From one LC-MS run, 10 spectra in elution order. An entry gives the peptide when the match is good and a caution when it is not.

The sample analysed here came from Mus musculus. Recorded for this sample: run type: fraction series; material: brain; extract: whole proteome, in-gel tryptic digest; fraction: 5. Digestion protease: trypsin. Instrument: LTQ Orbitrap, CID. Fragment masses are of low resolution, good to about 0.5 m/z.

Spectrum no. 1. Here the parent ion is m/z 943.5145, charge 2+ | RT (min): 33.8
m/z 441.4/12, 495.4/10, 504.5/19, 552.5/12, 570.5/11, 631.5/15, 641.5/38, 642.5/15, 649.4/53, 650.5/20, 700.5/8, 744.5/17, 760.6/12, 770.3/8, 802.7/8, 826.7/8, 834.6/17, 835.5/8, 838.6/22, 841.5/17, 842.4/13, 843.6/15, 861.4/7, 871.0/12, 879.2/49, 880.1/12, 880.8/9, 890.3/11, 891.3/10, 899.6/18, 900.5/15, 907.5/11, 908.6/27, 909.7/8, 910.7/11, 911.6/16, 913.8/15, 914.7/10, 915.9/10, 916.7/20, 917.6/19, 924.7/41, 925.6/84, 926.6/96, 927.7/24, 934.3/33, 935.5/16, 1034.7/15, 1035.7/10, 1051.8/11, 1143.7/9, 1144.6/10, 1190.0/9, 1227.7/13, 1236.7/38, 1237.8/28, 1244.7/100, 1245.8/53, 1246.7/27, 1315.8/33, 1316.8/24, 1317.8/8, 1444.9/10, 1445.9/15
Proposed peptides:
1) KAGLAEAPLVTGQPGPGHGK as its M+1 isotope - 0.99
Peak assignments:
441.4,b5
495.4,y5
552.5,y6 or b6-H2O
570.5,b6
641.5,b7
642.5,b7 M+1
649.4,y7
650.5,y7 M+1
744.5,b16++
834.6,b9-NH3 or y9
841.5,b18++
843.6,y18++
879.2,y19++
934.3,precursor-H2O++
1034.7,y11 or b11-NH3
1051.8,b11
1227.7,y13-NH3
1236.7,b13
1237.8,b13 M+1
1244.7,y13
1245.8,y13 M+1
1315.8,y14
1444.9,y15

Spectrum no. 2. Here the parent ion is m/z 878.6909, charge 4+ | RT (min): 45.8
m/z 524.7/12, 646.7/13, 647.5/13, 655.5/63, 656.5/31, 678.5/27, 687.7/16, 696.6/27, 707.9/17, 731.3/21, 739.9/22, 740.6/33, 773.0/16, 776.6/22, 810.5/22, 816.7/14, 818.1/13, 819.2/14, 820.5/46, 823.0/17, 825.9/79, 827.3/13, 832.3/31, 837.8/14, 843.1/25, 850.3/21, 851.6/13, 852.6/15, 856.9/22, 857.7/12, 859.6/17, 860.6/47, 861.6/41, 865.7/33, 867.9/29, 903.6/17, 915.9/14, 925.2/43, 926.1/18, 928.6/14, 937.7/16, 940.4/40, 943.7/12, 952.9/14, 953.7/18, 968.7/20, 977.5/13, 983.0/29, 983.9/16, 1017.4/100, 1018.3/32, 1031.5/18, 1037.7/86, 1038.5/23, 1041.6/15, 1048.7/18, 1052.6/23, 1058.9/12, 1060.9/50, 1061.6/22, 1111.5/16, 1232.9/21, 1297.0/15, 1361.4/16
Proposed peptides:
1) ASDKYEALREEVSPSPLSSSTVEGAQHPPAAATK as its M+1 isotope - 0.35
Peak assignments:
655.5,y7
656.5,y7 M+1
678.5,y21+++
740.6,y23+++
776.6,y16++
832.3,b15++
925.2,y19++
968.7,y20++
983.0,y29+++
1017.4,y21++
1048.7,y11
1060.9,y22++

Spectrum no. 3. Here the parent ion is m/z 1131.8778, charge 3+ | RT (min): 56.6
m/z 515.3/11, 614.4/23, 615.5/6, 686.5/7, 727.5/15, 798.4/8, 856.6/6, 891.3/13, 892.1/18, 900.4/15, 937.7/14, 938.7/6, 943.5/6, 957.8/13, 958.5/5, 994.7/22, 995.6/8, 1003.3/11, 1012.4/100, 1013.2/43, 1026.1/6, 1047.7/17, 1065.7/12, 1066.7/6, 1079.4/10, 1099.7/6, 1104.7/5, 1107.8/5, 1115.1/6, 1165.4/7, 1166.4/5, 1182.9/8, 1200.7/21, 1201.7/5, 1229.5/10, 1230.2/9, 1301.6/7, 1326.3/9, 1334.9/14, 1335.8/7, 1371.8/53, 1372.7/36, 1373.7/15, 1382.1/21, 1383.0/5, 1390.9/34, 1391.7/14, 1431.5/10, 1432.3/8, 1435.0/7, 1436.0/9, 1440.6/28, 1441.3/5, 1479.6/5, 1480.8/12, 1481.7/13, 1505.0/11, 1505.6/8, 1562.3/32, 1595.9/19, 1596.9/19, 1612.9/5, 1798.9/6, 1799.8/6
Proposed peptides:
1) RPAISPAYSNENAPGSWN(deam)GDQDAGPLLVENPR - 0.85
2) RPAISPAYSNENAPGSWNGDQ(deam)DAGPLLVENPR - 0.10
The fragments leave the site open.
Peak assignments (top candidate):
515.3,y4
614.4,y5
615.5,y5 M+1
686.5,b13++
727.5,y6
856.6,b8
900.4,b17++
937.7,y8
938.7,y8 M+1
943.5,b9
957.8,b18++
994.7,y9
995.6,y9 M+1
1003.3,y19-H2O++
1012.4,y19++
1047.7,y20++ or y10-H2O
1065.7,y10
1066.7,y10 M+1
1104.7,y21++
1107.8,b21++
1165.4,b22++
1200.7,b23++
1229.5,b24++
1371.8,b13
1372.7,b13 M+1
1390.9,b27++
1431.5,b28-H2O++
1440.6,b28++
1480.8,y14
1481.7,y14 M+1
1505.0,b29++
1595.9,y15
1596.9,y15 M+1
1612.9,b16
1798.9,b17
1799.8,b17 M+1

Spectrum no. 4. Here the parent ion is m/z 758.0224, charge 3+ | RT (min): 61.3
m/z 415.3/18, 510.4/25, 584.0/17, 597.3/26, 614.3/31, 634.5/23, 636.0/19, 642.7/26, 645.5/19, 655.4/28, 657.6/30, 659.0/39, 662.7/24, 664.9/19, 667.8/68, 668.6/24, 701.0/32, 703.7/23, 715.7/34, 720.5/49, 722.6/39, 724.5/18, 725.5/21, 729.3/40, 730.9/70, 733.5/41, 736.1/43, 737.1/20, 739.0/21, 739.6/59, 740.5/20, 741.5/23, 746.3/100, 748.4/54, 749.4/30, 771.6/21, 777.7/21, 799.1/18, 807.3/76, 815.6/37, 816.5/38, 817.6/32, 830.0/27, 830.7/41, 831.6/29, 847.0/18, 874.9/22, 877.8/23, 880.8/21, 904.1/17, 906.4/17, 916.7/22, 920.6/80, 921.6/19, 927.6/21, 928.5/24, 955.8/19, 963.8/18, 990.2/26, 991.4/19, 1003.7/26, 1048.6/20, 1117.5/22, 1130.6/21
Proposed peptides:
1) GENQGQTFTC(pam)GSALSPITDFK - 0.35
Peak assignments:
510.4,y4
597.3,b6-NH3
614.3,b6
655.4,y12++
720.5,y6
724.5,b14-H2O++
733.5,b14++
816.5,b16-H2O++
830.0,y15++
920.6,y8
921.6,y8 M+1
990.2,b19++

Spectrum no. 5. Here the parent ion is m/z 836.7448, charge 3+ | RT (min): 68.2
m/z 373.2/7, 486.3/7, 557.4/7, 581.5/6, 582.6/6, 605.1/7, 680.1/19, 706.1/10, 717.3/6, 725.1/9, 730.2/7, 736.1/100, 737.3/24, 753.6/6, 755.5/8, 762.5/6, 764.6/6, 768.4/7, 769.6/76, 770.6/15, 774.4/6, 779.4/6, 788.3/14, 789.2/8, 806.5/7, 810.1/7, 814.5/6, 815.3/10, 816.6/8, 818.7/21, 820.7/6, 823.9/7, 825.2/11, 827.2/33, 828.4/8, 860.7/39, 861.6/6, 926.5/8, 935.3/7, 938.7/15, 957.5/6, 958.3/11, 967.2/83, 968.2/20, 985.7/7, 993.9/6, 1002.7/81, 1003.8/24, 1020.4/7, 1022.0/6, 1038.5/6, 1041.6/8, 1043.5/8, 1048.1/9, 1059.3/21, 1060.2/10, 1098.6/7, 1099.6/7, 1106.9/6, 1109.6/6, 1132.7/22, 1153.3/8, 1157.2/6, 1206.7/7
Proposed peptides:
1) ENFLAGRPPELGQGDMDVASYLK as its M+1 isotope - 0.70
2) ENFLAGRPPELGQ(deam)GDMDVASYLK - 0.20
A deamidated peptide is hard to tell from a heavier isotope of the unmodified one.
Peak assignments (top candidate):
373.2,b3-H2O
581.5,y5
725.1,b14-H2O++
788.3,b7
789.2,b7 M+1
860.7,y16++
926.5,y8
938.7,y17++
967.2,y18++
1002.7,y19++
1041.6,y9
1059.3,y20++
1098.6,y10
1132.7,y21++
1206.7,b11-H2O

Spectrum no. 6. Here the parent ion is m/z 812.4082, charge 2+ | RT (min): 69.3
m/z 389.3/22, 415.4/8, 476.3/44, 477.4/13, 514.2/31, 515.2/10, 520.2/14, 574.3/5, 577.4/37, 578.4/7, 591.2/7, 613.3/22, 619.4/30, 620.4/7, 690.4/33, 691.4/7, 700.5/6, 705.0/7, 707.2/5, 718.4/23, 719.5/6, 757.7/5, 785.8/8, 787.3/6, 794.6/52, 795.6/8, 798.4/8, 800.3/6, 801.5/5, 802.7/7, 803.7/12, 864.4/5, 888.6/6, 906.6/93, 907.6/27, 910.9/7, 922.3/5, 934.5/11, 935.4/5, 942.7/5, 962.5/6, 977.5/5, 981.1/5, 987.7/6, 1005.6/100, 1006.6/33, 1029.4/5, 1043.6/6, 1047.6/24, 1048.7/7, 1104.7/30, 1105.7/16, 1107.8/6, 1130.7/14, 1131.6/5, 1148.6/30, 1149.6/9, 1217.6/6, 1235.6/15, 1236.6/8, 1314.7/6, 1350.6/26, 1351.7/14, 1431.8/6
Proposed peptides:
1) C(pam)VDMVVSELTSTIR - 0.70
Peak assignments:
389.3,y3 or b3
476.3,y4
477.4,y4 M+1
520.2,b4
577.4,y5
578.4,y5 M+1
591.2,a5
619.4,b5
620.4,b5 M+1
690.4,y6
691.4,y6 M+1
700.5,b6-H2O
718.4,b6
719.5,b6 M+1
803.7,precursor-H2O++
888.6,y8-H2O
906.6,y8
907.6,y8 M+1
934.5,b8
935.4,b8 M+1
987.7,y9-H2O
1005.6,y9
1006.6,y9 M+1
1029.4,b9-H2O
1047.6,b9
1048.7,b9 M+1
1104.7,y10
1105.7,y10 M+1
1130.7,b10-H2O
1148.6,b10
1149.6,b10 M+1
1217.6,b11-H2O
1235.6,b11 or y11
1350.6,y12
1351.7,y12 M+1

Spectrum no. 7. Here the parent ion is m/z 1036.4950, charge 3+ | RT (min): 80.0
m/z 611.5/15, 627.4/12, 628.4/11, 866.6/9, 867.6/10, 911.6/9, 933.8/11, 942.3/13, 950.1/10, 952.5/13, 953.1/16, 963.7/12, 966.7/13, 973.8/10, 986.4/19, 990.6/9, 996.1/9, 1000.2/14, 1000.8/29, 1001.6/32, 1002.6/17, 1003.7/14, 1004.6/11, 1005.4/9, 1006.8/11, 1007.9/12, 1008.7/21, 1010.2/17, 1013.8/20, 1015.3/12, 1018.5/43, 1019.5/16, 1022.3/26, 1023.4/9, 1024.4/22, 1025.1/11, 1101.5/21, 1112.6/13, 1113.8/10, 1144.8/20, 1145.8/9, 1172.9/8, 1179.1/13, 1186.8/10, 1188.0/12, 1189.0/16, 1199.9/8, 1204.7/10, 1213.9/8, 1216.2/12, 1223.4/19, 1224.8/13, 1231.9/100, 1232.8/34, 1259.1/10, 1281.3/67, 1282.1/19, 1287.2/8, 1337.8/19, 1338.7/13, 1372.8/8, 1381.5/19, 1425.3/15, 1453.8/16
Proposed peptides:
1) NSGSSLVSSSSASSN(deam)LSHLEEDTWILWGR - 0.40
2) NSGSSLVSSSSASSNLSHLEEDTWILWGR as its M+1 isotope - 0.30
A deamidated peptide is hard to tell from a heavier isotope of the unmodified one.
Peak assignments (top candidate):
627.4,y5-NH3 or b7-H2O
1101.5,y19++
1231.9,y22++
1281.3,y23++
1425.3,y26++
1453.8,y27++

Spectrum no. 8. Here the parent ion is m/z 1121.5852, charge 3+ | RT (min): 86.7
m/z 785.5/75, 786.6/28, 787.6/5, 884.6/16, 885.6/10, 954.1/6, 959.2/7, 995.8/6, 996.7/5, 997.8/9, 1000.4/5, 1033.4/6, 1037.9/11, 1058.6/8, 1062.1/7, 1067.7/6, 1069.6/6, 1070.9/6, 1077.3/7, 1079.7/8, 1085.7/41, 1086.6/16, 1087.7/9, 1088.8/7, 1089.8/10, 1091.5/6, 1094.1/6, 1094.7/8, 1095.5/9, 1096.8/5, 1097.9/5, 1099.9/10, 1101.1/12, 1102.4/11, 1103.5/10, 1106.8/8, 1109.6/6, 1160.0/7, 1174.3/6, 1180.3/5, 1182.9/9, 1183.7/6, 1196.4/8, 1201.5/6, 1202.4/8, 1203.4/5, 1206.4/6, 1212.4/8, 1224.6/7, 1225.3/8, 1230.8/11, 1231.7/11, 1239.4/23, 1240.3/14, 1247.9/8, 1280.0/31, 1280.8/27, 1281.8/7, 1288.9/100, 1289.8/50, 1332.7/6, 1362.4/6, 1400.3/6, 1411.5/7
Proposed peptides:
1) RLMVVGNAPESIQFVLDEDSYLVPELDGVR as its M+2 isotope - 0.65
Peak assignments:
785.5,y7
786.6,y7 M+1
884.6,y8
885.6,y8 M+1
997.8,y9
1067.7,b10
1101.1,b20++
1182.9,b21++
1212.4,y21++
1239.4,b22++
1280.0,b23-H2O++
1288.9,b23++

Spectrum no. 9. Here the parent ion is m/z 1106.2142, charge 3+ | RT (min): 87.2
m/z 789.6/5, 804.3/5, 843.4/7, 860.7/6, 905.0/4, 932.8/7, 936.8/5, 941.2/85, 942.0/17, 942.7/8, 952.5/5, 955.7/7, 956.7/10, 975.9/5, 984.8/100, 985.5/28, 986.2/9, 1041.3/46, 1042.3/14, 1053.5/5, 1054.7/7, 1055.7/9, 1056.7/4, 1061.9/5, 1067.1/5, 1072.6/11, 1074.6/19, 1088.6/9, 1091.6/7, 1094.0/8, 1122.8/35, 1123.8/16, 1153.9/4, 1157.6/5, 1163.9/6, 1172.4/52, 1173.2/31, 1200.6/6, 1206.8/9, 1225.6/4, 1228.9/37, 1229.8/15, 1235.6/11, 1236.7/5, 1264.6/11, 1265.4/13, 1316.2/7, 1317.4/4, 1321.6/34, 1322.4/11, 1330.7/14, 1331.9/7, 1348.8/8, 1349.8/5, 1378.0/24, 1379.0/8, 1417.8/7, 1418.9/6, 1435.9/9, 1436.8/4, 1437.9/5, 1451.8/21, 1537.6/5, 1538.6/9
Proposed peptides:
1) LETAFLNALVYLSPN(deam)VEC(cam)DLTYHNVYTR - 0.70
2) LETAFLNALVYLSPNVEC(cam)DLTYHN(deam)VYTR - 0.05
The fragments leave the site open.
Peak assignments (top candidate):
941.2,y15++
952.5,y7
984.8,y16++
1041.3,y17++
1053.5,y8
1072.6,b10
1122.8,y18++
1172.4,y19++
1228.9,y20++
1235.6,b11
1236.7,b11 M+1
1321.6,y22++
1330.7,b12-H2O
1348.8,b12
1349.8,b12 M+1
1378.0,y23++
1417.8,b13-H2O
1418.9,b13-H2O M+1
1435.9,b13
1436.8,b13 M+1
1451.8,y24++

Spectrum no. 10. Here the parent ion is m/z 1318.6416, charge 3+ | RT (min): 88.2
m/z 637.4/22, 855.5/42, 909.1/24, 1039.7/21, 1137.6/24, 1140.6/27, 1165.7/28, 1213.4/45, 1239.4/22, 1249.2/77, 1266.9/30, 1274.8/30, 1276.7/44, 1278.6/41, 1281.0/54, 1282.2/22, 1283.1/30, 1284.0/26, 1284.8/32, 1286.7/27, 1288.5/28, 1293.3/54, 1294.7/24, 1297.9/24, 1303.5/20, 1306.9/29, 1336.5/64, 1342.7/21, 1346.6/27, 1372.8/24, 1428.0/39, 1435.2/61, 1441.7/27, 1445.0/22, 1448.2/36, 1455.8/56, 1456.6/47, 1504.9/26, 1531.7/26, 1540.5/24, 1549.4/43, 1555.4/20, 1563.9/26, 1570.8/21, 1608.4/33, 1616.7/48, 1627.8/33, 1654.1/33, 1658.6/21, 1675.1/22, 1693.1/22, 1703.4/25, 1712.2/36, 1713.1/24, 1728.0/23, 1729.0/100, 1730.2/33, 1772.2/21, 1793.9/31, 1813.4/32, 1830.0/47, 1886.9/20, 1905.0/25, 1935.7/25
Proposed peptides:
1) APLDVPESPKPFSQIQAVFAGSDDPFATALSMSEMDR as its M+2 isotope - 0.85
Peak assignments:
637.4,y5
855.5,y7
1039.7,y9
1140.6,y10
1249.2,b24++
1278.6,b12
1297.9,b25++
1455.8,y13
1456.6,y13 M+1
1540.5,b30-H2O++
1549.4,b30++
1570.8,y14
1658.6,b32++
1693.1,b33-H2O++
1729.0,y32++
1830.0,y17
1905.0,b18